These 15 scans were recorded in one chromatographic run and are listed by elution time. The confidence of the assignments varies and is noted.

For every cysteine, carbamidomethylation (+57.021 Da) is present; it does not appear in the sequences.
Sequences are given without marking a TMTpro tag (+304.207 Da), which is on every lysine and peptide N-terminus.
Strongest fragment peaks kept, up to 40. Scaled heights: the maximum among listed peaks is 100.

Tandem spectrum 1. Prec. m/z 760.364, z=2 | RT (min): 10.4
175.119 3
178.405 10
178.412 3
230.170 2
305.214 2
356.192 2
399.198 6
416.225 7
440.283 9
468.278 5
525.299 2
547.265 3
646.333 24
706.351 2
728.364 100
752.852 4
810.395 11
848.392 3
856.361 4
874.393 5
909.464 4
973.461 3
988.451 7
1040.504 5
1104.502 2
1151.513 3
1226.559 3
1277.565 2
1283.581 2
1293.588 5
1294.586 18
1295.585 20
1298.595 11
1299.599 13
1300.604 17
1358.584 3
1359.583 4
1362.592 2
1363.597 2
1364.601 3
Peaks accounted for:
175.12: y(1) +R
416.23: y(4) +PSG
547.27: y(5) +M
646.33: y(6) +V
848.39: y(8) +SD
468.28: b(1) +Y
525.30: b(2) +G
874.39: b(5) +M[Oxidation]SD
973.46: b(6) +V
1104.50: b(7) +M
399.20: y(4)-17
988.45: y(10)-64
810.40: b(5)-64
909.46: b(6)-64
1040.50: b(7)-64
440.28: a(1)
728.36: prec-64(2+)
305.21: cleaved tag
Top candidate: YGM[Oxidation]SDVMPSGR (very strong)

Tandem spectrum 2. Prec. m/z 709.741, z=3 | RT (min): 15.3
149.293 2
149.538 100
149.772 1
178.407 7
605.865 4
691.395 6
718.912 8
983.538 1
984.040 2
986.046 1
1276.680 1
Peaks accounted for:
605.87: y(8)(2+)
718.91: y(10)(2+) +PE
691.40: b(4)
Top candidate: ALSDPEPRPPQPSK (weak)

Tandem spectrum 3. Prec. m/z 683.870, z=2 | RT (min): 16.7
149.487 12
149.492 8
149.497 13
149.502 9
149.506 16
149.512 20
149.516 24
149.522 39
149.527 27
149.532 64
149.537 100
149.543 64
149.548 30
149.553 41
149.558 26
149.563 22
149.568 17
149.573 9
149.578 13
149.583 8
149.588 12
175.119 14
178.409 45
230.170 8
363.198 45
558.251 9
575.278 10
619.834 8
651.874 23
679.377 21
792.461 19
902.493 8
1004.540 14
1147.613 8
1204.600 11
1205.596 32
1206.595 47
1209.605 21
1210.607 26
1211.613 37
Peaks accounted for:
175.12: y(1) +R
363.20: y(3) +TS
575.28: y(5) +PD
902.49: y(8) +TIL
679.38: b(3) +CTI
792.46: b(4) +L
1004.54: b(6) +PD
558.25: y(5)-17
Top candidate: CTILPDTSR (strong)

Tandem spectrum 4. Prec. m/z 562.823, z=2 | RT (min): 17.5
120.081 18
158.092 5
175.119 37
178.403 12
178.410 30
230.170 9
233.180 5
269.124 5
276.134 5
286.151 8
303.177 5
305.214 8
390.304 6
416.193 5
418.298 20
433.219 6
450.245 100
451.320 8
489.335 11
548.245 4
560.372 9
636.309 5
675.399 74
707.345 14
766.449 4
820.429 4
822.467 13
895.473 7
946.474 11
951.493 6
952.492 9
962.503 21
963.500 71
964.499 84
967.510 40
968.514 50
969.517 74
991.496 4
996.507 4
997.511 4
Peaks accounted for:
175.12: y(1) +R
303.18: y(2) +Q
450.25: y(3) +F
636.31: y(5) +AD
707.35: y(6) +A
418.30: b(1) +L
489.34: b(2) +A
560.37: b(3) +A
675.40: b(4) +D
822.47: b(5) +F
158.09: y(1)-17
286.15: y(2)-17
433.22: y(3)-17
548.25: y(4)-17
390.30: a(1)
276.13: FQ internal
120.08: imm(F)
305.21: cleaved tag
Top candidate: LAADFQR (very strong)

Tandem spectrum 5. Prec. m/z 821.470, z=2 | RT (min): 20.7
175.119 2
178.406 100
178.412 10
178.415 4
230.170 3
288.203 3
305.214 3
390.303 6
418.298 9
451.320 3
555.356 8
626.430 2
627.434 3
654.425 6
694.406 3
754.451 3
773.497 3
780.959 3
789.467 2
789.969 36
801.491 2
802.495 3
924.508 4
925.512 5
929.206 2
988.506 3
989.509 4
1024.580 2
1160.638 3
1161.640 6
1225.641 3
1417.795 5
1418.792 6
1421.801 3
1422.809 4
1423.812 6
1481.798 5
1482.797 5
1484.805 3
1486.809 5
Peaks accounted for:
451.32: y(1) +K
694.41: y(3) +NE
988.51: y(5) +FM[Oxidation]
418.30: b(1) +I
555.36: b(2) +H
654.43: b(3) +V
801.49: b(4) +F
924.51: y(5)-64
1160.64: y(7)-64
390.30: a(1)
626.43: a(3)
773.50: a(4)
789.47: prec-64(2+)
305.21: cleaved tag
Top candidate: IHVFM[Oxidation]NEK (strong)

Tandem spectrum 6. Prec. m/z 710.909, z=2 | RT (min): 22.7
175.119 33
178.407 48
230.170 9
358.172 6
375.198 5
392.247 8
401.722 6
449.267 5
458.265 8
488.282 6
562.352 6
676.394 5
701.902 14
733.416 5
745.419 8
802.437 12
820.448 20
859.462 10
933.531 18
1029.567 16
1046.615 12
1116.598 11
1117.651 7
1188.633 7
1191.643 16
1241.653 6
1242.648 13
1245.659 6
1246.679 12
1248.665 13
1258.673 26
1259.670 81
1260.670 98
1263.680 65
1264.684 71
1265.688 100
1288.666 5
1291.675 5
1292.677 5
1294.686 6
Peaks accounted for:
175.12: y(1) +R
375.20: y(3) +AE
488.28: y(4) +L
745.42: y(7) +GSI
859.46: y(8) +N
1029.57: y(10) +GL
392.25: b(1) +S
449.27: b(2) +G
562.35: b(3) +L
676.39: b(4) +N
733.42: b(5) +G
820.45: b(6) +S
933.53: b(7) +I
1046.62: b(8) +L
1117.65: b(9) +A
358.17: y(3)-17
802.44: b(6)-18
701.90: prec-18(2+)
Top candidate: SGLNGSILAER (very strong)

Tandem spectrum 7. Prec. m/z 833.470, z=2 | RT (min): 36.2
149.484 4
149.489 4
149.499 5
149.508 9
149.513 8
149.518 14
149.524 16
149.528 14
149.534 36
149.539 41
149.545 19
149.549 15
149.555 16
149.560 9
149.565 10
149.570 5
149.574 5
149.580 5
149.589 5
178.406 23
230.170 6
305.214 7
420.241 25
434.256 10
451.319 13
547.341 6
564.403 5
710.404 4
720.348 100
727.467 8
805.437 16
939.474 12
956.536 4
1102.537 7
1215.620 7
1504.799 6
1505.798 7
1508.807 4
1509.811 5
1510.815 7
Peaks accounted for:
451.32: y(1) +K
564.40: y(2) +L
727.47: y(3) +Y
956.54: y(5) +ND
434.26: b(1) +E
547.34: b(2) +L
710.40: b(3) +Y
939.47: b(5) +ND
1102.54: b(6) +Y
1215.62: b(7) +L
305.21: cleaved tag
Top candidate: ELYNDYLK (strong)

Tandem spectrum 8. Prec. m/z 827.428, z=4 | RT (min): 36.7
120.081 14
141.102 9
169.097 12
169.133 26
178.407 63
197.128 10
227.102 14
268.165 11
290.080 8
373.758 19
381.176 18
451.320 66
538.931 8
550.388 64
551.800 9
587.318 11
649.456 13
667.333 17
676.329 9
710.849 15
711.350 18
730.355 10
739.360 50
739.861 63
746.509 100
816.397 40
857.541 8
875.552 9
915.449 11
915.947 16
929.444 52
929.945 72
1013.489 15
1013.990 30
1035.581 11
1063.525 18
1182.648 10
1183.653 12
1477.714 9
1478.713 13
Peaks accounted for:
451.32: y(1) +K
550.39: y(2) +V
649.46: y(3) +V
746.51: y(4) +P
373.76: y(4)(2+)
875.55: y(5) +E
1035.58: y(6) +C
1182.65: y(7) +F
551.80: b(9)(2+)
587.32: b(10)(2+) +A
667.33: b(11)(2+) +C
710.85: b(12)(2+) +S
1477.71: b(13) +G
739.36: b(13)(2+)
816.40: b(15)(2+) +PG
929.44: b(17)(2+) +PE
1013.49: b(19)(2+) +PA
857.54: y(5)-18
730.36: b(13)-18(2+)
141.10: PA-28 internal
169.10: PA internal
169.13: PV-28 internal
197.13: PV internal
227.10: PE internal
268.17: PAV internal
290.08: CE internal
381.18: PGPE internal
120.08: imm(F)
711.35: b(12)(2+) M+1
739.86: b(13)(2+) M+1
929.95: b(17)(2+) M+1
1013.99: b(19)(2+) M+1
1183.65: y(7) M+1
1478.71: b(13) M+1
Top candidate: SRPNASGGAACSGPGPEPAVFCEPVVK (very strong)

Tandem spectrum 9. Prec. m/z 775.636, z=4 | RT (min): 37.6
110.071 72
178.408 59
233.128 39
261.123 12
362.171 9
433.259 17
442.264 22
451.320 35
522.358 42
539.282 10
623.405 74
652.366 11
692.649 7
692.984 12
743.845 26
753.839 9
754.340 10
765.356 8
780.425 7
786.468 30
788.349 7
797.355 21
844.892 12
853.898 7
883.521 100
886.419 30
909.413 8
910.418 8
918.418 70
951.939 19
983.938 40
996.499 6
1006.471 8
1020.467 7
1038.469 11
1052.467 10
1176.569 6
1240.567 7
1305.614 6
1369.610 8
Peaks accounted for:
451.32: y(1) +K
522.36: y(2) +A
623.41: y(3) +T
786.47: y(4) +Y
883.52: y(5) +P
442.26: y(5)(2+)
539.28: b(2) +M[Oxidation]S
652.37: b(3) +L
780.43: b(4) +Q
996.50: b(6) +TD
1240.57: b(8) +ED
1369.61: b(9) +E
753.84: b(10)(2+) +H
797.36: b(11)(2+) +S
853.90: b(12)(2+) +I
918.42: b(13)(2+) +E
983.94: b(14)(2+) +M
1052.47: b(15)(2+) +H
433.26: y(5)-18(2+)
1176.57: b(8)-64
1305.61: b(9)-64
788.35: b(11)-18(2+)
844.89: b(12)-18(2+)
909.41: b(13)-18(2+)
233.13: PY-28 internal
261.12: PY internal
362.17: PYT internal
110.07: imm(H)
754.34: b(10)(2+) M+1
Top candidate: M[Oxidation]SLQTDEDEHSIEMHLPYTAK (very strong)

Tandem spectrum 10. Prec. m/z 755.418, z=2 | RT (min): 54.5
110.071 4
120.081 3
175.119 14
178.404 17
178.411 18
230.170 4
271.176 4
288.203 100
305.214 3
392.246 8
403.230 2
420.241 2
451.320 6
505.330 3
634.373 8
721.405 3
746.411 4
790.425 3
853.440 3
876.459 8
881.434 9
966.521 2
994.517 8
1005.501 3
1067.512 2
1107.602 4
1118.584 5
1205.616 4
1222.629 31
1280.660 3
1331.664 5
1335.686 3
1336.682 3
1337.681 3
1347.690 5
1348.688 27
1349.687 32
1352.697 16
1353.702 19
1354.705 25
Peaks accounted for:
175.12: y(1) +R
288.20: y(2) +L
403.23: y(3) +D
876.46: y(7)
1005.50: y(8) +E
1118.58: y(9) +L
392.25: b(1) +S
505.33: b(2) +L
634.37: b(3) +E
721.41: b(4) +S
881.43: b(5) +C
994.52: b(6) +L
1107.60: b(7) +L
1222.63: b(8) +D
271.18: y(2)-17
853.44: a(5)
966.52: a(6)
746.41: prec-18(2+)
305.21: cleaved tag
Top candidate: SLESCLLDLR (very strong)

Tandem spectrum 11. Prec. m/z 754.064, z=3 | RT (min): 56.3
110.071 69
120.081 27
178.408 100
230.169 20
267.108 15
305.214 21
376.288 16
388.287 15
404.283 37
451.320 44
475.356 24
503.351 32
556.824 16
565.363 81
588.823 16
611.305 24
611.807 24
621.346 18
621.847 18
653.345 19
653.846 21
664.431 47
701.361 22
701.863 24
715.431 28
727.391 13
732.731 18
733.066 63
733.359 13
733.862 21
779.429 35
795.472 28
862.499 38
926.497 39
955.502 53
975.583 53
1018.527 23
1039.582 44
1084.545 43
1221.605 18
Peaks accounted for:
451.32: y(1) +K
565.36: y(2) +N
664.43: y(3) +V
795.47: y(4) +M
955.50: y(5) +C
1084.55: y(6) +E
1221.61: y(7) +H
611.31: y(7)(2+)
404.28: b(1) +V
503.35: b(2) +V
779.43: b(4) +M[Oxidation]E
926.50: b(5) +F
1039.58: b(6) +L
588.82: b(7)(2+) +H
653.35: b(8)(2+) +E
733.36: b(9)(2+) +C
715.43: b(4)-64
862.50: b(5)-64
975.58: b(6)-64
376.29: a(1)
475.36: a(2)
732.73: prec-64(3+)
267.11: HE internal
110.07: imm(H)
120.08: imm(F)
305.21: cleaved tag
611.81: y(7)(2+) M+1
653.85: b(8)(2+) M+1
733.86: b(9)(2+) M+1
Top candidate: VVM[Oxidation]EFLHECMVNK (very strong)

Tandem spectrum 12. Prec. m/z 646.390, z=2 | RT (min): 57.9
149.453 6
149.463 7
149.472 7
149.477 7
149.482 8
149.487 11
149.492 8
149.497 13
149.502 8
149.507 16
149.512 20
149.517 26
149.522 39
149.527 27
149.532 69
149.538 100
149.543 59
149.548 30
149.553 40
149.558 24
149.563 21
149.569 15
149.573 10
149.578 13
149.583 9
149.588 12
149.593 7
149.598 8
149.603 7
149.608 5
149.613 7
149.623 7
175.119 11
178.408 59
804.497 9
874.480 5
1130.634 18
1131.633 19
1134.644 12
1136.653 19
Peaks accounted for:
175.12: y(1) +R
874.48: y(8)
804.50: b(5)
Top candidate: LMALALAER (strong)

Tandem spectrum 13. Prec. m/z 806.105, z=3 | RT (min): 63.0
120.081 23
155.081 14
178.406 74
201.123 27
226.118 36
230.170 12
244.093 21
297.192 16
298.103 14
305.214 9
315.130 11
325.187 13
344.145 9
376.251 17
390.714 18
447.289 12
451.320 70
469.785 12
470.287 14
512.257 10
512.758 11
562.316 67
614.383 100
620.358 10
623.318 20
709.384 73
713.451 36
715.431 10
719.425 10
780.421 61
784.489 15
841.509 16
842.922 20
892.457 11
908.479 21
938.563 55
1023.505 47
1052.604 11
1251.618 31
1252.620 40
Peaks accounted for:
451.32: y(1) +K
614.38: y(2) +Y
713.45: y(3) +V
784.49: y(4) +A
841.51: y(5) +G
938.56: y(6) +P
469.79: y(6)(2+)
1052.60: y(7) +N
376.25: b(1) +A
447.29: b(2) +A
562.32: b(3) +D
709.38: b(4) +F
780.42: b(5) +A
908.48: b(6) +Q
1023.51: b(7) +D
1251.62: b(9) +ID
155.08: PG internal
226.12: PGA internal
244.09: QD internal
315.13: AQD internal
325.19: INP internal
344.15: DID internal
120.08: imm(F)
305.21: cleaved tag
470.29: y(6)(2+) M+1
1252.62: b(9) M+1
Top candidate: AADFAQDIDINPGAVYK (very strong)

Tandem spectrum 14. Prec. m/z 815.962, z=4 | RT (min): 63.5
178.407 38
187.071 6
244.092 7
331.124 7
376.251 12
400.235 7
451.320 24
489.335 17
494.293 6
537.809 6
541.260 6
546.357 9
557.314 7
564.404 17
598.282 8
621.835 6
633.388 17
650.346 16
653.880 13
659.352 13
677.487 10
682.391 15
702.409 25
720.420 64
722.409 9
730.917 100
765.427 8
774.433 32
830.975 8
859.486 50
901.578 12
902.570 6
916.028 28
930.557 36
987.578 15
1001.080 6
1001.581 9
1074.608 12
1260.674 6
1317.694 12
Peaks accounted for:
451.32: y(1) +K
564.40: y(2) +L
677.49: y(3) +L
901.58: y(5) +SH
653.88: y(9)(2+)
682.39: y(10)(2+) +G
730.92: y(11)(2+) +P
774.43: y(12)(2+) +S
830.98: y(13)(2+) +L
859.49: y(14)(2+) +G
916.03: y(15)(2+) +L
1001.08: y(17)(2+) +GL
376.25: b(1) +A
489.34: b(2) +I
546.36: b(3) +G
633.39: b(4) +S
720.42: b(5) +S
930.56: b(7) +PL
987.58: b(8) +G
1074.61: b(9) +S
1260.67: b(11) +GE
1317.69: b(12) +G
722.41: y(11)-17(2+)
765.43: y(12)-18(2+)
702.41: b(5)-18
187.07: GE internal
244.09: GEG internal
331.12: GSGE internal
541.26: PLGSGE internal
1001.58: y(17)(2+) M+1
Top candidate: AIGSSPLGSGEGLLGLSPGPNGHSHLLK (very strong)

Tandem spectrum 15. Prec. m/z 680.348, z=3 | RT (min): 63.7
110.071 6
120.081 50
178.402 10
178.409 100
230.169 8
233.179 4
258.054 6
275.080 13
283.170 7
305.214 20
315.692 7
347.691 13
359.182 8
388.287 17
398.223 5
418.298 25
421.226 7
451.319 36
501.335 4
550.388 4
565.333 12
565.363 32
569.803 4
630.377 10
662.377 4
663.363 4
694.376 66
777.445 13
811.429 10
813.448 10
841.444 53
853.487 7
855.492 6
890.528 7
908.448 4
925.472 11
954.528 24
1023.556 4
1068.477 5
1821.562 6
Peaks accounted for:
451.32: y(1) +K
565.36: y(2) +N
811.43: y(4) +MD
925.47: y(5) +N
418.30: b(1) +L
565.33: b(2) +M[Oxidation]
694.38: b(3) +E
841.44: b(4) +F
954.53: b(5) +L
662.38: y(3)-18
663.36: y(3)-17
908.45: y(5)-17
1068.48: y(6)-17
501.34: b(2)-64
630.38: b(3)-64
777.45: b(4)-64
890.53: b(5)-64
813.45: a(4)
275.08: CN internal
120.08: imm(F)
305.21: cleaved tag
Top candidate: LM[Oxidation]EFLCNMDNK (very strong)

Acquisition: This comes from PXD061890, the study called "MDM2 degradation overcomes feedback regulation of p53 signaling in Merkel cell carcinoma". organism=Homo sapiens. The enzyme used for digestion was trypsin. Run on Orbitrap Fusion Lumos, fragmented with HCD.